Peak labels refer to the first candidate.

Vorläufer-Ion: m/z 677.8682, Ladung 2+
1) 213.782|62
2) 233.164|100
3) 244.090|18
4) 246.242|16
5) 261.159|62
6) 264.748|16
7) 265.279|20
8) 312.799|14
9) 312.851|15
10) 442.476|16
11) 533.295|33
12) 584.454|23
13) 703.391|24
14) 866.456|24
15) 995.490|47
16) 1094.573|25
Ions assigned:
y5	533.30
y6	703.39
y7	866.46
y8	995.49
y9	1094.57
b2	261.16
a2	233.16
Likeliest peptide: FLVEYK(ac)SAVEK - almost certain, 98%
Modifications: acetylation on K6
Matched intensity: 61%
Bond coverage: 5 of 10
From protein: Histone acetyltransferase type B catalytic subunit (HAT1, O14929)
Location: 10-20
Taxon: Homo sapiens
Measured neutral mass: 1353.722 Da
Residues the ladder does not order: F1-L2, S7-K11

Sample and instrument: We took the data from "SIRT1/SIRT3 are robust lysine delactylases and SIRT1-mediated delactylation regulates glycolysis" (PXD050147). Origin (species): Homo sapiens. The study asks whether the sirtuins SIRT1 and SIRT3 remove lysine lactylation (Kla) and which proteins they target. Proteins from wild-type, SIRT1 knockout and SIRT3 knockout HepG2 cells were digested, and lactylated or acetylated peptides were enriched with pan-specific antibodies and quantified. Conditions of this sample: strain: HepG2; material: cells; health: hepatoblastoma; genotype: wild type; extract: lysine acetylation peptide enrichment (pan anti-Kac). The protease used was trypsin. These are HCD spectra acquired on Q Exactive HF.